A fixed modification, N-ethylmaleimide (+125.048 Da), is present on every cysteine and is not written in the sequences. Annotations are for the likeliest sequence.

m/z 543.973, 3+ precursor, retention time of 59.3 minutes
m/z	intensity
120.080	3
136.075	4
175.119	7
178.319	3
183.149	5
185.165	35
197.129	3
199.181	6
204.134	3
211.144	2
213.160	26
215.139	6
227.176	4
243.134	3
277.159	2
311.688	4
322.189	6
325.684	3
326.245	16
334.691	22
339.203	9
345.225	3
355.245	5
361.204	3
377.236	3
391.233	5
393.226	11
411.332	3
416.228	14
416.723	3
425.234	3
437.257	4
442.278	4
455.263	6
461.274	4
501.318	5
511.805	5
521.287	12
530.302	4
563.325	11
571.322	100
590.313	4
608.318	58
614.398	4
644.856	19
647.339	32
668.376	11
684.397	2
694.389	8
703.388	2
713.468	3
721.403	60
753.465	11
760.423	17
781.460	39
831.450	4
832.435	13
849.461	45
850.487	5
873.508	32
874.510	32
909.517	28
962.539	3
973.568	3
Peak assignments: [(120.080, "b2-17^2+"), (175.119, "y1"), (183.149, "int(PL-28)"), (211.144, "int(PL)"), (277.159, "b5-18^2+"), (322.189, "y2"), (325.684, "b6-18^2+"), (334.691, "b6^2+"), (339.203, "int(PLQ)"), (355.245, "b3"), (361.204, "y6^2+"), (391.233, "b7^2+"), (393.226, "y3"), (416.228, "y7-18^2+"), (416.723, "y7-17^2+"), (425.234, "y7^2+"), (442.278, "b4"), (455.263, "b8^2+"), (511.805, "b9^2+"), (521.287, "y4"), (530.302, "y9^2+"), (571.322, "b5"), (608.318, "y5"), (668.376, "b6"), (703.388, "y6-18"), (721.403, "y6"), (753.465, "a7"), (781.460, "b7"), (831.450, "y7-18"), (832.435, "y7-17"), (849.461, "y7"), (909.517, "b8"), (962.539, "y8")]
Possible peptides:
1) RVVSEPLQLSQAFR (0.99)
PTMs: none
Formula: C72H120N22O21
Share of listed intensity explained: 62%
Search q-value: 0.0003
Residues the ladder does not order: R1-V3
Probable co-eluting peptide: LVLLGESAVGK, charge 2, m/z 543.33; its peaks: y2 204.134, b2 213.160, b3 326.245, y5 461.274, y6 590.313, y7 647.339, y8 760.423, y9 873.508

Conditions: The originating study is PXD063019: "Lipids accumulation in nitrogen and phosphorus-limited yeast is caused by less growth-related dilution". Species listed for the study: Yarrowia lipolytica and Rhodotorula toruloides. Conditions of this sample: strain: IFO0880; material: cells; method: label-free data-dependent acquisition, Orbitrap Fusion Lumos. enzyme=trypsin. MS2 fragmentation method: HCD.